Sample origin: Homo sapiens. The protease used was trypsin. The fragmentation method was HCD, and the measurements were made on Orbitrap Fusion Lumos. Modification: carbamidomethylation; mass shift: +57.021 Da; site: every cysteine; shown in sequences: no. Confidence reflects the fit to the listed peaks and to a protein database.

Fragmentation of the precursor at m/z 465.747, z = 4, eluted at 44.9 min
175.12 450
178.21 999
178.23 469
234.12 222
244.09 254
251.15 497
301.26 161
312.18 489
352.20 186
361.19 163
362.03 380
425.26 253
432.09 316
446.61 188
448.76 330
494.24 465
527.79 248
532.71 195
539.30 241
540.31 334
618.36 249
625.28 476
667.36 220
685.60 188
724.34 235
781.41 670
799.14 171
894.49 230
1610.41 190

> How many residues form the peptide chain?
Number of residues: 14.

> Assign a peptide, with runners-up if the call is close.
LHDQMVK[GG]INQNLHR (prob. 99%)

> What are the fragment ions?
y1 at 175.12 | internal DQ at 244.09 | b2 at 251.15 | y2 at 312.18 | y3 at 425.26 | b4 at 494.24 | y4 at 539.30 | y9 2+ at 618.36 | b5 at 625.28 | y5 at 667.36 | b6 at 724.34 | y6 at 781.41 | y7 at 894.49

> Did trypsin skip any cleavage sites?
Zero missed sites.

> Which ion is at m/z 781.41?
m/z 781.41 represents y6, namely the last 6 residues (NQNLHR), charge 1+.